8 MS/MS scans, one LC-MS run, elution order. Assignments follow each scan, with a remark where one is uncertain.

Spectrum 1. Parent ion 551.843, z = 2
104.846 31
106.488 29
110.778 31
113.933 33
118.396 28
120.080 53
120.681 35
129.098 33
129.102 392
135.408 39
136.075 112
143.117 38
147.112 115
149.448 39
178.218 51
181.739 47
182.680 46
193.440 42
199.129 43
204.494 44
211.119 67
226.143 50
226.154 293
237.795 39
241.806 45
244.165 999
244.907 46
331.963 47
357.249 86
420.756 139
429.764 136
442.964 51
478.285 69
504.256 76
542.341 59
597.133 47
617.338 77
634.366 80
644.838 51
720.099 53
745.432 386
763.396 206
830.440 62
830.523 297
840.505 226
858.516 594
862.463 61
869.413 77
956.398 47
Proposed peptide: ARFELKLPK isolated at M+1 (99%)
Explained peaks:
104.846 31 none
106.488 29 none
110.778 31 none
113.933 33 none
118.396 28 none
120.080 53 F immonium
120.681 35 none
129.098 33 none
129.102 392 y1-H2O
135.408 39 none
136.075 112 none
143.117 38 none
147.112 115 y1
149.448 39 none
178.218 51 none
181.739 47 none
182.680 46 none
193.440 42 none
199.129 43 none
204.494 44 none
211.119 67 b2-NH3
226.143 50 none
226.154 293 y2-H2O
237.795 39 none
241.806 45 none
244.165 999 y2
244.907 46 none
331.963 47 none
357.249 86 y3
420.756 139 b7-H2O++
429.764 136 b7++
442.964 51 none
478.285 69 b8++
504.256 76 b4
542.341 59 prec-H2O++
597.133 47 none
617.338 77 b5
634.366 80 none
644.838 51 none
720.099 53 none
745.432 386 b6
763.396 206 none
830.440 62 none
830.523 297 a7
840.505 226 b7-H2O
858.516 594 b7
862.463 61 none
869.413 77 none
956.398 47 none

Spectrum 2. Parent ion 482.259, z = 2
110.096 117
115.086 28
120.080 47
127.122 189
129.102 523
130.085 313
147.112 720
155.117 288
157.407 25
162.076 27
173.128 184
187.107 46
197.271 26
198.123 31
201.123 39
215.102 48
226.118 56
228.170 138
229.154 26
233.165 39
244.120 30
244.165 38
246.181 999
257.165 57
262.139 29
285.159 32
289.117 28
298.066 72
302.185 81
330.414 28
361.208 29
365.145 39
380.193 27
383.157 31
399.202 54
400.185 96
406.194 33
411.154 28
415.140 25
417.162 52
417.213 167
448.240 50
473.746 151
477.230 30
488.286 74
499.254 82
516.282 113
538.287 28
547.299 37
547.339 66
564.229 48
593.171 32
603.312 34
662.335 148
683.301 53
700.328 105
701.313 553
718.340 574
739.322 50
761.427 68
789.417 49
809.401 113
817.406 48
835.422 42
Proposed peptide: (+26)-KFDVSDVK (90%)
Explained peaks:
110.096 117 none
115.086 28 none
120.080 47 F immonium
127.122 189 a1
129.102 523 y1-H2O
130.085 313 y1-NH3
147.112 720 y1
155.117 288 b1
157.407 25 none
162.076 27 none
173.128 184 none
187.107 46 VS internal
197.271 26 none
198.123 31 none
201.123 39 none
215.102 48 DV internal
226.118 56 none
228.170 138 y2-H2O
229.154 26 y2-NH3
233.165 39 none
244.120 30 none
244.165 38 none
246.181 999 y2
257.165 57 none
262.139 29 none
285.159 32 b2-NH3
289.117 28 none
298.066 72 none
302.185 81 b2
330.414 28 none
361.208 29 y3
365.145 39 none
380.193 27 none
383.157 31 none
399.202 54 b3-H2O
400.185 96 b3-NH3
406.194 33 none
411.154 28 none
415.140 25 none
417.162 52 DVSD internal
417.213 167 b3
448.240 50 y4
473.746 151 prec-NH3++
477.230 30 none
488.286 74 a4
499.254 82 b4-NH3
516.282 113 b4
538.287 28 none
547.299 37 none
547.339 66 none
564.229 48 none
593.171 32 none
603.312 34 b5
662.335 148 y6
683.301 53 none
700.328 105 b6-H2O
701.313 553 b6-NH3
718.340 574 b6
739.322 50 none
761.427 68 none
789.417 49 a7
809.401 113 y7
817.406 48 b7
835.422 42 none

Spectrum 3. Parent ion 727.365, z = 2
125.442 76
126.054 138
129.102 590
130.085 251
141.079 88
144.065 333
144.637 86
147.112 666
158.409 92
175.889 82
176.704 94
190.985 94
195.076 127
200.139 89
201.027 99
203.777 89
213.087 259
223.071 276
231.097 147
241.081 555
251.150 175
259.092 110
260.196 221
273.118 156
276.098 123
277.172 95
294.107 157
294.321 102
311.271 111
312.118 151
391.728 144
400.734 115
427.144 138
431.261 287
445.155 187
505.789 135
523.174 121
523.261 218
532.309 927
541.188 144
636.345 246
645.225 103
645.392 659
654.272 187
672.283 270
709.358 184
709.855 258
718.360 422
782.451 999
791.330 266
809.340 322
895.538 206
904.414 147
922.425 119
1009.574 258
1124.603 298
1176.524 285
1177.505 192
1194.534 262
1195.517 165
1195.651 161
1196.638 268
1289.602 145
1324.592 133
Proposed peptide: (ac)-ESADNLHITGNIK (85%)
Explained peaks:
125.442 76 none
126.054 138 none
129.102 590 y1-H2O
130.085 251 y1-NH3
141.079 88 none
144.065 333 a1
144.637 86 none
147.112 666 y1
158.409 92 none
175.889 82 none
176.704 94 none
190.985 94 none
195.076 127 none
200.139 89 none
201.027 99 none
203.777 89 none
213.087 259 none
223.071 276 none
231.097 147 a2
241.081 555 b2-H2O
251.150 175 LH internal
259.092 110 b2
260.196 221 y2
273.118 156 TGN internal
276.098 123 none
277.172 95 none
294.107 157 none
294.321 102 none
311.271 111 none
312.118 151 b3-H2O
391.728 144 y7++
400.734 115 none
427.144 138 b4-H2O
431.261 287 y4
445.155 187 b4
505.789 135 none
523.174 121 none
523.261 218 none
532.309 927 y5
541.188 144 b5-H2O
636.345 246 none
645.225 103 none
645.392 659 y6
654.272 187 b6-H2O
672.283 270 b6
709.358 184 none
709.855 258 none
718.360 422 prec-H2O++
782.451 999 y7
791.330 266 b7-H2O
809.340 322 b7
895.538 206 y8
904.414 147 b8-H2O
922.425 119 b8
1009.574 258 y9
1124.603 298 y10
1176.524 285 b11-H2O
1177.505 192 b11-NH3
1194.534 262 b11
1195.517 165 none
1195.651 161 y11
1196.638 268 none
1289.602 145 b12-H2O
1324.592 133 none

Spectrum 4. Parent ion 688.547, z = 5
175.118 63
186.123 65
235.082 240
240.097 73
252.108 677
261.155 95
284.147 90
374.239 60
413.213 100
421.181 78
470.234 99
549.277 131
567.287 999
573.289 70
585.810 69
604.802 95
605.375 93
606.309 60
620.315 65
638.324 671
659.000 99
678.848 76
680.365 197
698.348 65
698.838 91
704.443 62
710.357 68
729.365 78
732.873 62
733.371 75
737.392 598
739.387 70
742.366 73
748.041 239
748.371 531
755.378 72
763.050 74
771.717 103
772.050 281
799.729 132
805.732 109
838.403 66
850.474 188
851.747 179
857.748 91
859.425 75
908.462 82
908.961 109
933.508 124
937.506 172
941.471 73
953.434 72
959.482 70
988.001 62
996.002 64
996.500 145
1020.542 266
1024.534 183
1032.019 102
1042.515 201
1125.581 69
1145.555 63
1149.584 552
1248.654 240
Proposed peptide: NHPDNKLPHN(deam)IDLHAVTGPGGGATSSLVAPGHEK (50%); or NHPDN(deam)KLPHNIDLHAVTGPGGGATSSLVAPGHEK (40%)
Too few site-determining ions to place the modification firmly.
Explained peaks (first sequence):
175.118 63 none
186.123 65 none
235.082 240 b2-NH3
240.097 73 none
252.108 677 b2
261.155 95 none
284.147 90 y5++
374.239 60 none
413.213 100 y3
421.181 78 PGHE internal
470.234 99 y4
549.277 131 y5-H2O
567.287 999 y5
573.289 70 b15+++
585.810 69 none
604.802 95 none
605.375 93 none
606.309 60 b16+++
620.315 65 y6-H2O
638.324 671 y6
659.000 99 b18+++
678.848 76 none
680.365 197 none
698.348 65 none
698.838 91 b12++
704.443 62 none
710.357 68 b20+++
729.365 78 b21+++
732.873 62 y16++
733.371 75 y16++ M+1
737.392 598 y7
739.387 70 none
742.366 73 none
748.041 239 none
748.371 531 b22+++
755.378 72 b13++
763.050 74 none
771.717 103 none
772.050 281 b23+++
799.729 132 none
805.732 109 b24+++
838.403 66 none
850.474 188 y8
851.747 179 none
857.748 91 none
859.425 75 b15++
908.462 82 none
908.961 109 b16++
933.508 124 none
937.506 172 y9
941.471 73 none
953.434 72 none
959.482 70 b17++
988.001 62 b18++
996.002 64 none
996.500 145 none
1020.542 266 none
1024.534 183 y10
1032.019 102 none
1042.515 201 none
1125.581 69 y11
1145.555 63 none
1149.584 552 none
1248.654 240 none

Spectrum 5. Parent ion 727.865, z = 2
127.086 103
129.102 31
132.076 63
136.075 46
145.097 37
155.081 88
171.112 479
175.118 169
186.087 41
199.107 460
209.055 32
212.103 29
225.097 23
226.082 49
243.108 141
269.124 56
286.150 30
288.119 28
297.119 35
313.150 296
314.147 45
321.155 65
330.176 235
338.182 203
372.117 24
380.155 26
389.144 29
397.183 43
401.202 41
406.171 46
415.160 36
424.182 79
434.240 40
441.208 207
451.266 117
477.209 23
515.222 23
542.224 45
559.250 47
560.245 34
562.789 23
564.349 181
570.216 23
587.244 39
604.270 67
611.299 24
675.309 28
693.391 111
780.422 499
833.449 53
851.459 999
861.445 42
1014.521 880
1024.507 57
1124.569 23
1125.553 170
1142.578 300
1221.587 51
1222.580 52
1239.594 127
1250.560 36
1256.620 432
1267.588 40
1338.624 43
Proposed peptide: (+26)-TANQYASELIYR (60%)
Explained peaks:
127.086 103 none
129.102 31 none
132.076 63 none
136.075 46 Y immonium
145.097 37 none
155.081 88 none
171.112 479 a2
175.118 169 y1
186.087 41 AN internal
199.107 460 b2
209.055 32 none
212.103 29 none
225.097 23 none
226.082 49 none
243.108 141 NQ internal
269.124 56 none
286.150 30 none
288.119 28 ASE internal
297.119 35 none
313.150 296 b3
314.147 45 ANQ internal
321.155 65 y2-NH3
330.176 235 none
338.182 203 y2
372.117 24 none
380.155 26 none
389.144 29 none
397.183 43 none
401.202 41 ASEL internal
406.171 46 NQY internal
415.160 36 none
424.182 79 b4-NH3
434.240 40 y3-NH3
441.208 207 b4
451.266 117 y3
477.209 23 ANQY internal
515.222 23 none
542.224 45 none
559.250 47 none
560.245 34 none
562.789 23 y9-H2O++
564.349 181 y4
570.216 23 none
587.244 39 b5-NH3
604.270 67 b5
611.299 24 none
675.309 28 b6
693.391 111 y5
780.422 499 y6
833.449 53 y7-H2O
851.459 999 y7
861.445 42 none
1014.521 880 y8
1024.507 57 none
1124.569 23 y9-H2O
1125.553 170 y9-NH3
1142.578 300 y9
1221.587 51 none
1222.580 52 none
1239.594 127 y10-NH3
1250.560 36 none
1256.620 432 y10
1267.588 40 none
1338.624 43 none

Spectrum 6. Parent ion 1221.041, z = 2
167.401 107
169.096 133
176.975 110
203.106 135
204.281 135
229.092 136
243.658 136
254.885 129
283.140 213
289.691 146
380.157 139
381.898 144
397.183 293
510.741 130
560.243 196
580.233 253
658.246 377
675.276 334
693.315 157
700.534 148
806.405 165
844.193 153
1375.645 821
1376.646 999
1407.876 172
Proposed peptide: (+26)-AANNYDIYDPETNQIIMNC(cam)R (40%)
Explained peaks:
167.401 107 none
169.096 133 b2
176.975 110 none
203.106 135 none
204.281 135 none
229.092 136 NN internal
243.658 136 none
254.885 129 none
283.140 213 b3
289.691 146 none
380.157 139 b4-NH3
381.898 144 none
397.183 293 b4
510.741 130 none
560.243 196 b5
580.233 253 y4
658.246 377 b6-NH3
675.276 334 b6
693.315 157 y5
700.534 148 none
806.405 165 y6
844.193 153 none
1375.645 821 y11
1376.646 999 y11 M+1
1407.876 172 none

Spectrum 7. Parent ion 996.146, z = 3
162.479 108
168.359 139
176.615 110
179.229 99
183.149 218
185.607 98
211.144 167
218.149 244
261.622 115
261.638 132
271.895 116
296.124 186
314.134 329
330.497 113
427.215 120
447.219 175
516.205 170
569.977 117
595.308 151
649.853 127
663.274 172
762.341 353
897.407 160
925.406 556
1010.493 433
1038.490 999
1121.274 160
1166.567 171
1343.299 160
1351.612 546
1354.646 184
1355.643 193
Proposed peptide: REDDFVYLPTDPLASTSYENILGGN(deam)AK (85%)
Explained peaks:
162.479 108 none
168.359 139 none
176.615 110 none
179.229 99 none
183.149 218 LP-CO internal
185.607 98 none
211.144 167 LP internal
218.149 244 y2
261.622 115 none
261.638 132 none
271.895 116 none
296.124 186 PTD-H2O internal
314.134 329 PTD internal
330.497 113 none
427.215 120 LPTD internal
447.219 175 y5
516.205 170 b4
569.977 117 none
595.308 151 PTDPLA internal
649.853 127 none
663.274 172 b5
762.341 353 b6
897.407 160 a7
925.406 556 b7
1010.493 433 a8
1038.490 999 b8
1121.274 160 none
1166.567 171 y11
1343.299 160 none
1351.612 546 b11
1354.646 184 y13
1355.643 193 y13 M+1

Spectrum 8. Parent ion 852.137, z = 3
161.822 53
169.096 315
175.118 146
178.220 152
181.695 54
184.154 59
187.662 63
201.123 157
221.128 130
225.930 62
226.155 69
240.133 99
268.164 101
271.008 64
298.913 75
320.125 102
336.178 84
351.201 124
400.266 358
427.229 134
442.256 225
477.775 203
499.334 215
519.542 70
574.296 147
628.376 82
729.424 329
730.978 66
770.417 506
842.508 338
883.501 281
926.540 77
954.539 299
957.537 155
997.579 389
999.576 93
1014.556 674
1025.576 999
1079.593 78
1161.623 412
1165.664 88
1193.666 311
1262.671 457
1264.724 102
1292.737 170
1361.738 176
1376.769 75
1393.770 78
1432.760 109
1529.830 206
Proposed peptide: (ac)-RLDFPVLAAPAVTFGDITEVPKR (85%)
Explained peaks:
161.822 53 none
169.096 315 AP internal
175.118 146 y1
178.220 152 none
181.695 54 none
184.154 59 none
187.662 63 none
201.123 157 VT internal
221.128 130 none
225.930 62 none
226.155 69 PK internal
240.133 99 AAP internal
268.164 101 PAV internal
271.008 64 none
298.913 75 none
320.125 102 FGD internal
336.178 84 b5++
351.201 124 none
400.266 358 y3
427.229 134 b3
442.256 225 b7++
477.775 203 b8++
499.334 215 y4
519.542 70 none
574.296 147 b4
628.376 82 y5
729.424 329 y6
730.978 66 none
770.417 506 b6
842.508 338 y7
883.501 281 b7
926.540 77 a8
954.539 299 b8
957.537 155 y8
997.579 389 a9
999.576 93 none
1014.556 674 y9
1025.576 999 b9
1079.593 78 none
1161.623 412 y10
1165.664 88 a11
1193.666 311 b11
1262.671 457 y11
1264.724 102 none
1292.737 170 b12
1361.738 176 y12
1376.769 75 none
1393.770 78 b13
1432.760 109 none
1529.830 206 y14

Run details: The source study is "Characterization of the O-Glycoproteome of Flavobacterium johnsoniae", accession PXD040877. The sample derives from Flavobacterium johnsoniae UW101. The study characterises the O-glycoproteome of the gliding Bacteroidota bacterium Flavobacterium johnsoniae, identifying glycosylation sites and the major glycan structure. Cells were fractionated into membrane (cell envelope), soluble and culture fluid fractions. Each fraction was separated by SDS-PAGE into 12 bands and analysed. Sample details: strain: UW101; extract: SDS-PAGE gel bands, trypsin digest. Protease: trypsin. Measured on Orbitrap Fusion Lumos.